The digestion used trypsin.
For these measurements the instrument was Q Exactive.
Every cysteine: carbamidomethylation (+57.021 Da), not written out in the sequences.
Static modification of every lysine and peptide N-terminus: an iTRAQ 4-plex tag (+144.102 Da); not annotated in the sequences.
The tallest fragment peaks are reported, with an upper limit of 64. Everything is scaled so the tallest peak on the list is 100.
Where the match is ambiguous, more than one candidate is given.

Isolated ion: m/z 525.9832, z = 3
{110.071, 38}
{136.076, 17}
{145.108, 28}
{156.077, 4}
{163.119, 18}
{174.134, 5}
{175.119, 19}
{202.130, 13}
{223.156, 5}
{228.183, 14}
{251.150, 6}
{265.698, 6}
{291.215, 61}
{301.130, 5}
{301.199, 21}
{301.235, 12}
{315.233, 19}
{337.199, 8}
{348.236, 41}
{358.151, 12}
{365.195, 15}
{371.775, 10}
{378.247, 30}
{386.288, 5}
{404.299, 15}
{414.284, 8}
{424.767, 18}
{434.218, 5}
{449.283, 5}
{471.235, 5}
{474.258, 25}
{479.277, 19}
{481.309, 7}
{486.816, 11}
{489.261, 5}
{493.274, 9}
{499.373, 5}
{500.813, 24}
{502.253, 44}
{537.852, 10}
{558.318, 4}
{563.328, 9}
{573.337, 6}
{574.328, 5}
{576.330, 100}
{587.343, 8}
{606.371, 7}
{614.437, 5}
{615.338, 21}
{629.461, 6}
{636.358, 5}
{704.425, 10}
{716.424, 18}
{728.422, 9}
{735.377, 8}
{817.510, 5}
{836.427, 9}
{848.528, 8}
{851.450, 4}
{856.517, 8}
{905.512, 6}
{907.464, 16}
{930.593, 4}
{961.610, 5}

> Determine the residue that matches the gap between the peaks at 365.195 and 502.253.
The interval measures 137.058 and matches histidine (H), residue mass 137.059.

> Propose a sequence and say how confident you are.
GYHLLKPMGK (very strong)

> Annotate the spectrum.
{"y4": 576.330, "y1": 291.215, "b3": 502.253, "y2": 348.236, "H immonium": 110.071, "whole tag": 145.108, "a3": 474.258, "b6(2+)": 500.813, "b4": 615.338, "y3": 479.277, "y5(2+)": 424.767, "Y immonium": 136.076, "b2": 365.195, "b1": 202.130, "y7(2+)": 537.852, "b5": 728.422, "y5": 848.528, "a2": 337.199, "a4": 587.343, "y6(2+)": 481.309, "int HL": 251.150, "int HL-CO": 223.156, "int LK": 386.288, "a1": 174.134, "int LLK": 499.373, "y6": 961.610, "int YH": 301.130, "y4-H2O": 558.318}

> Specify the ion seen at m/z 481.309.
m/z 481.309 is due to y6(2+), that is, the last 6 residues (LKPMGK), charge 2+.

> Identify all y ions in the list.
y1, y2, y3, y4, y5, y6 and y7.

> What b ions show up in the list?
b1, b2, b3, b4, b5 and b6.

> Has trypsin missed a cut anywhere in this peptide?
Zero missed sites.